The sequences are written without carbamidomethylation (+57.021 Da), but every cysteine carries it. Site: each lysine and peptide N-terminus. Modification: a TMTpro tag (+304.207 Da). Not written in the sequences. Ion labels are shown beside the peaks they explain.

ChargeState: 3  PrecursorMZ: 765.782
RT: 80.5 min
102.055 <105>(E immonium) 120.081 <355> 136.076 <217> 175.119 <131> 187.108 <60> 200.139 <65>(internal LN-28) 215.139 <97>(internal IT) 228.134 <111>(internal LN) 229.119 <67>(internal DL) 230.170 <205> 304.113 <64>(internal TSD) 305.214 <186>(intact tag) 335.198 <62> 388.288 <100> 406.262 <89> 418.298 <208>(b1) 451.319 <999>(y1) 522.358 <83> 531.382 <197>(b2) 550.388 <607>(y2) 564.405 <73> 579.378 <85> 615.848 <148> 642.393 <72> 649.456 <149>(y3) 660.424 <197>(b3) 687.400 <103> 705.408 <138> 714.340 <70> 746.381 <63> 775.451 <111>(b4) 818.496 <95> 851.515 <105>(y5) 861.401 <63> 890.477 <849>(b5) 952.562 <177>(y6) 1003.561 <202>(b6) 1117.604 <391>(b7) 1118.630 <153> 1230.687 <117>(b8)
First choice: ILEDDLNLITSDVVK, probability 99%
PTMs: only the fixed ones | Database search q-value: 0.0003 | Precursor neutral mass: 2294.324 Da

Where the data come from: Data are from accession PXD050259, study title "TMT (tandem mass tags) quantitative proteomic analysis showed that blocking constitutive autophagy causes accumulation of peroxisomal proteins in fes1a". In terms of species, the sample is from Arabidopsis thaliana. Sample conditions: material: seedlings; medium: MS solid medium. Digestion: trypsin. These are HCD spectra acquired on Q Exactive HF.